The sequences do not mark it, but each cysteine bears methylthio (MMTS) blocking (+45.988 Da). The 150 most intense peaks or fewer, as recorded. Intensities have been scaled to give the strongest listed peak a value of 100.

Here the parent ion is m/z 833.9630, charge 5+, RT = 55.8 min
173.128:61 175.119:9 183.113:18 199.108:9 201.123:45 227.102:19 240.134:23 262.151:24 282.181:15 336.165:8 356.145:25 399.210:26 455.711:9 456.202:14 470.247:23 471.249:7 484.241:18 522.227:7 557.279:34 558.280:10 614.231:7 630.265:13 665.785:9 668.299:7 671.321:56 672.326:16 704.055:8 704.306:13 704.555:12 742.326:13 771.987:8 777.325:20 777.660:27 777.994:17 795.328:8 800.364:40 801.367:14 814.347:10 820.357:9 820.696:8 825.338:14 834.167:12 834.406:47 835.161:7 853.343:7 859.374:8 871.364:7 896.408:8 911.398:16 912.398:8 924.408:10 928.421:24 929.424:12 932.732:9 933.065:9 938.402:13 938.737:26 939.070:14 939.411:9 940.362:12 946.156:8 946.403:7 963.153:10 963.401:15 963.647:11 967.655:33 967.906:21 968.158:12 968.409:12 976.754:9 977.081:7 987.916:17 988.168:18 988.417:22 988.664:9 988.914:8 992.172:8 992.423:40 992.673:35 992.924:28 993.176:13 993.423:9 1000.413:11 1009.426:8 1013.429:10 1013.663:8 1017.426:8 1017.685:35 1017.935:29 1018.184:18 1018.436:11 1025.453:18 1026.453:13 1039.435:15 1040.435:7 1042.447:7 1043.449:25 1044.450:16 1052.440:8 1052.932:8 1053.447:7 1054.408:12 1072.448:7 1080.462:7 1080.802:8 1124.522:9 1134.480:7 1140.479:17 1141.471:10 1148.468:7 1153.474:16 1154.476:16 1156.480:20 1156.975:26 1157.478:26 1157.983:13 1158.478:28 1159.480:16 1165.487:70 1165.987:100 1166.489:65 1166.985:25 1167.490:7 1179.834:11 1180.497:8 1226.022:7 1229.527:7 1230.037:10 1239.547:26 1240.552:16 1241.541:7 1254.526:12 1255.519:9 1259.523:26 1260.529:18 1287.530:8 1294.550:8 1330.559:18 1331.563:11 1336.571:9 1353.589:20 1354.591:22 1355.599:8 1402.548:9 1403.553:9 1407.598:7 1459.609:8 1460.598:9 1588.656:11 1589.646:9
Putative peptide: VTVSNEHEEVDNPEEKPEEEEKEEATDDQENSAHSR
Chance of being right: 0.99
Modifications: none
Formula: C167H257N49O76
Intensity explained: 61%
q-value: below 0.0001
Source protein: Histone-lysine N-methyltransferase SETD5 (Setd5, Q5XJV7)
Location: 472-507
Protein's organism: Mus musculus
Precursor neutral mass: 4164.779 Da
Stretches of unproven order: V1-T2, V3-E8, P13-E15, P17-E18, E20-K22
Ions assigned:
a2	173.128
y1	175.119
b2-H2O	183.113
internal PE-CO	199.108
b2	201.123
internal PE	227.102
y2	262.151
b3-H2O	282.181
y6++	336.165
internal PEE	356.145
y3	399.210
y8-H2O++	455.711
y8-NH3++	456.202
y4	470.247
y4 isotope	471.249
b5-NH3	484.241
y9++	522.227
y5	557.279
y5 isotope	558.280
internal PEEEE	614.231
y11++	630.265
y12++	665.785
b12-H2O++	668.299
y6	671.321
y6 isotope	672.326
internal PEEEEK	742.326
y20+++	777.325
y20+++ isotope	777.660
y20+++ 2nd isotope	777.994
y7	800.364
y7 isotope	801.367
b8	896.408
y8-NH3	911.398
y8-NH3 isotope	912.398
y8	928.421
y8 isotope	929.424
y24+++	938.402
y24+++ isotope	938.737
y24+++ 2nd isotope	939.070
y24+++ 3rd isotope	939.411
y17++	987.916
y17++ isotope	988.417
y17++ 2nd isotope	988.914
b9	1025.453
b9 isotope	1026.453
y9	1043.449
y9 isotope	1044.450
y18++	1052.440
b10	1124.522
y20-H2O++	1156.480
y20-H2O++ isotope	1156.975
y20-H2O++ 2nd isotope	1157.478
y20-H2O++ 3rd isotope	1157.983
y10	1158.478
y10 isotope	1159.480
y20++	1165.487
y20++ isotope	1165.987
y20++ 2nd isotope	1166.489
y20++ 3rd isotope	1166.985
y21++	1229.527
y21++ isotope	1230.037
b11	1239.547
b11 isotope	1240.552
y11	1259.523
y11 isotope	1260.529
y12	1330.559
y12 isotope	1331.563
b12-NH3	1336.571
b12	1353.589
b12 isotope	1354.591
b12 2nd isotope	1355.599
y13	1459.609
y14	1588.656
y14 isotope	1589.646

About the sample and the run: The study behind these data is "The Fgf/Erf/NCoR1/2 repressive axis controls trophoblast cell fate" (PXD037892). The sample comes from Mus musculus. Anti-FLAG M2 co-immunoprecipitation from nuclear extracts of Tbl1x-3xFlag trophoblast stem cells; on-bead trypsin/LysC digestion; nano RSLC coupled to Orbitrap Fusion Lumos or Q Exactive HF. Cleaved with trypsin. Peptide fragmentation: HCD.